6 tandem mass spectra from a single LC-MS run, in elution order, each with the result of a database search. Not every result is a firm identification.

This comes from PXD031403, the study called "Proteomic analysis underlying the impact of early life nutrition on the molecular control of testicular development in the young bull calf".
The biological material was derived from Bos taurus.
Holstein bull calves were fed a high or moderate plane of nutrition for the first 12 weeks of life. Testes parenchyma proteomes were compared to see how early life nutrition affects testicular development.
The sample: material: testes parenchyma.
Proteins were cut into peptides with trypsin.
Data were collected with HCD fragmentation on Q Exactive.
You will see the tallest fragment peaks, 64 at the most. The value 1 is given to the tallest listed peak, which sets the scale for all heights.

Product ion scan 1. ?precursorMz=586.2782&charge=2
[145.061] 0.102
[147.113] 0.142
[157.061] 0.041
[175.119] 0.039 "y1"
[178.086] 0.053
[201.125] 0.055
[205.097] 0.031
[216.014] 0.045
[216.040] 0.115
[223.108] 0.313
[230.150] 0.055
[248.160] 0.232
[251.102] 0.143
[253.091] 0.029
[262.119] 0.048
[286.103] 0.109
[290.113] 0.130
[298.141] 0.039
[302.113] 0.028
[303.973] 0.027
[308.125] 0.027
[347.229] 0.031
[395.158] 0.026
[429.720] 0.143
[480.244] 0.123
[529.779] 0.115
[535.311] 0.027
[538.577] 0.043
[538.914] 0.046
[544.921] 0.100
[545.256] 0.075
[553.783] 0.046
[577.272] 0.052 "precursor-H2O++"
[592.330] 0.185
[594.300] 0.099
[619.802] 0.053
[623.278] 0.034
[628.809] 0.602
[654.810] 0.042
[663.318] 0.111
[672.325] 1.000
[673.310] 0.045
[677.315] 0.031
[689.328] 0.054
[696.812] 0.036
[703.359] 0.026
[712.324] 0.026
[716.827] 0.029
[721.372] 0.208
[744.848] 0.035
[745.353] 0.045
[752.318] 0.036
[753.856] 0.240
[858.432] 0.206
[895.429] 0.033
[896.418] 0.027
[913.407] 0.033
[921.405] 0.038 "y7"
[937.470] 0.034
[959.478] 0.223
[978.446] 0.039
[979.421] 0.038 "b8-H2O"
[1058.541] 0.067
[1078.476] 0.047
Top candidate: HLQSSEEWR
Est. probability: 55%
Precursor neutral mass: 1170.542 Da

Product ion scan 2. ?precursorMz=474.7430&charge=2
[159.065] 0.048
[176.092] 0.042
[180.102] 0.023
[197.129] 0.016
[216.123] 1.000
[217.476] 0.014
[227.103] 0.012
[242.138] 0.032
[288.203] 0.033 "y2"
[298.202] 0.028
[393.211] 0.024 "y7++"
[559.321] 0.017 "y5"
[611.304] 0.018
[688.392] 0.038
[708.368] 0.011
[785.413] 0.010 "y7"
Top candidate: YPEVGDLR
Est. probability: 90%
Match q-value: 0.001
Precursor neutral mass: 947.471 Da

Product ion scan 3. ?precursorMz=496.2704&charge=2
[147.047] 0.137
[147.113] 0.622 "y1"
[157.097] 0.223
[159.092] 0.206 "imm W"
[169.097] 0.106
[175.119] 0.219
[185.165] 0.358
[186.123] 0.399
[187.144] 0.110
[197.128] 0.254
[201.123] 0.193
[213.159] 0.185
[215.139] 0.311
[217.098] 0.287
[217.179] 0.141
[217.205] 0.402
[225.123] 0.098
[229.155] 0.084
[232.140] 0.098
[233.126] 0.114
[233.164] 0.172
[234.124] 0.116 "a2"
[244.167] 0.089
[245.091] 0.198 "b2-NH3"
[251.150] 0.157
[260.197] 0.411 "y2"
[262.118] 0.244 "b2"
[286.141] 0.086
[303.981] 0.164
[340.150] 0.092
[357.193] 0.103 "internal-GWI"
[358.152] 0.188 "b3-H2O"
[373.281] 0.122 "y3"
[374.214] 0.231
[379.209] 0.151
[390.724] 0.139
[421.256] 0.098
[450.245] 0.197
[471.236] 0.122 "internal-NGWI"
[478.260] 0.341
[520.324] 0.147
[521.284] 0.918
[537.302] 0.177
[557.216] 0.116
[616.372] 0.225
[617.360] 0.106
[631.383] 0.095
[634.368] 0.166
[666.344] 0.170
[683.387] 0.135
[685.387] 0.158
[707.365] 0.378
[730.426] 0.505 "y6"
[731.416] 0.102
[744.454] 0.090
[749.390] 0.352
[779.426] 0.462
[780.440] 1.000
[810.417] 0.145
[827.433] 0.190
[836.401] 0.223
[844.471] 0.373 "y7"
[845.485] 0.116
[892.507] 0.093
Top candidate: FNNGWIIK
Est. probability: 99%
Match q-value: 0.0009
Precursor neutral mass: 990.526 Da
Likely also present: GVEWAAFGR [z=2] - b2 157.097, y1 175.119, y2 232.140, b3 286.141, y3 379.209, y4 450.245, y5 521.284, y6 707.365, y7 836.401

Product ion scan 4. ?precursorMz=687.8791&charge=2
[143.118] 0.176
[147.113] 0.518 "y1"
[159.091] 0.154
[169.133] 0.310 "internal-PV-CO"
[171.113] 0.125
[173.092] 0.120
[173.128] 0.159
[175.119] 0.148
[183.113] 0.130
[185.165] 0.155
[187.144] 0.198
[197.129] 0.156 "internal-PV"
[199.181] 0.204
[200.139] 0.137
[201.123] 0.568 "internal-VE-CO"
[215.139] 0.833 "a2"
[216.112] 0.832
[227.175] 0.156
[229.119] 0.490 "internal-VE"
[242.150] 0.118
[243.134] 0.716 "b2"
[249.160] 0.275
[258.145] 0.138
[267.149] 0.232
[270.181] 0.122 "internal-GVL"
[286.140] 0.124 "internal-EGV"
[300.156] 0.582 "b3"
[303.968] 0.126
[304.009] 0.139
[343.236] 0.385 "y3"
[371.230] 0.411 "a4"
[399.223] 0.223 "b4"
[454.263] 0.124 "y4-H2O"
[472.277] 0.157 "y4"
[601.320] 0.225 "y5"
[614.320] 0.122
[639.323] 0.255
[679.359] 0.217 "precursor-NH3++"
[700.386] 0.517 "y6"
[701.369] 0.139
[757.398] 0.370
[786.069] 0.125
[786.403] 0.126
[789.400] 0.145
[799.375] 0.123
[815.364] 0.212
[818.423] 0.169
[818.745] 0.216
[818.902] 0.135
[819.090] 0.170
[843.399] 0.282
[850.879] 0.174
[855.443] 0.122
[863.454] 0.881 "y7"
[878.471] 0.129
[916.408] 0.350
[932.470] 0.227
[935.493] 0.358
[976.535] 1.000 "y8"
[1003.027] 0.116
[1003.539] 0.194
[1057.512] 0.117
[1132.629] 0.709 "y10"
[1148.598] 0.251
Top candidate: LEGVLYVEEPVK
Est. probability: 99%
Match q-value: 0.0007
Precursor neutral mass: 1373.744 Da

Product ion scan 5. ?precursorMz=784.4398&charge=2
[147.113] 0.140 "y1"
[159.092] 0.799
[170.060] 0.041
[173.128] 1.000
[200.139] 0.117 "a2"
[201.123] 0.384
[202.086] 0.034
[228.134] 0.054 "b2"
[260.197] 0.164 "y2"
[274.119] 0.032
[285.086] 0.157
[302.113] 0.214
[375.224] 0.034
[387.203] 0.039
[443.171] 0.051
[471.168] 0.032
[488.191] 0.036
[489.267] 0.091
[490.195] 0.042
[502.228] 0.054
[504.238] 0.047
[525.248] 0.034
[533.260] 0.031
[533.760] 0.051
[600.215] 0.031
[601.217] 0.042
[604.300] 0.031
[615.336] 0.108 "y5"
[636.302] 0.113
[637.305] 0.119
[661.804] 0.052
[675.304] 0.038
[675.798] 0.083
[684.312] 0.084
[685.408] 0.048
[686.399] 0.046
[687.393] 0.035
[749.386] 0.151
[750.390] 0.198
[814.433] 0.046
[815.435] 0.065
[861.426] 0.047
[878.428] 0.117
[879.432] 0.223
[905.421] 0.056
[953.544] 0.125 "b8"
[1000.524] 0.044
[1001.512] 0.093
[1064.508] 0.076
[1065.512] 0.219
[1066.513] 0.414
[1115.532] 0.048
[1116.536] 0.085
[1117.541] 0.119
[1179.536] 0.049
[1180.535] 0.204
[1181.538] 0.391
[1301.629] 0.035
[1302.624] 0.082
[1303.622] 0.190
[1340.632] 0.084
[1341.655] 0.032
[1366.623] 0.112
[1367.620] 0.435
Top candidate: NLRIDILDPEELK
Est. probability: 90%
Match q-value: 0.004
Precursor neutral mass: 1566.865 Da

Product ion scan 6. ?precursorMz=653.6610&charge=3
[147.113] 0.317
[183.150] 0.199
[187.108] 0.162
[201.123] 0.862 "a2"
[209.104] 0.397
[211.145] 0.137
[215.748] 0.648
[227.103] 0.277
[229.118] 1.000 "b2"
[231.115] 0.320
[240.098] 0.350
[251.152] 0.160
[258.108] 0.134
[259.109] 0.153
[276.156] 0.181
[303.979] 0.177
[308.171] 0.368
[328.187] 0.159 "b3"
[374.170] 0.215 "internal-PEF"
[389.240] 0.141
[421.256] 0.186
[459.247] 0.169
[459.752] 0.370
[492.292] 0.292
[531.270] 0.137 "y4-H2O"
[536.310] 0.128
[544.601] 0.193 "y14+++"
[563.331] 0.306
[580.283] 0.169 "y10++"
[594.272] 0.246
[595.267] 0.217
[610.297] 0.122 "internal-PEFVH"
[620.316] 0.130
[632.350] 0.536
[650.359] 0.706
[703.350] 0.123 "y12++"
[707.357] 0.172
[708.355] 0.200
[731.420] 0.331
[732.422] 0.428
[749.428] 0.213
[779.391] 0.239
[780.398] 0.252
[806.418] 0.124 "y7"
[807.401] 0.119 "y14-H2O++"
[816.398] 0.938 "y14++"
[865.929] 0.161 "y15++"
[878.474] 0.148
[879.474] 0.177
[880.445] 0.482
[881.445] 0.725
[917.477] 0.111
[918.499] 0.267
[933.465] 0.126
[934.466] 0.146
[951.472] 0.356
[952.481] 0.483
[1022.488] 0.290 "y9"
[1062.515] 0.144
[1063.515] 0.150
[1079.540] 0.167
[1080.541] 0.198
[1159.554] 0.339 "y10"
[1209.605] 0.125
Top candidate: DLVPEFVHSEGLSC[+57.0215]LTR
Est. probability: 90%
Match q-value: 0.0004
Precursor neutral mass: 1957.961 Da
Likely also present: AHVLAASVEQATENFLEK [z=3] - y1 147.113, b2 209.104, y2 276.156, b3 308.171, y3 389.240, b4 421.256, b5 492.292, y4 536.310, b6 563.331, b7 650.359, b8 749.428, y6 779.391, b9 878.474, y7 880.445, y9 1079.540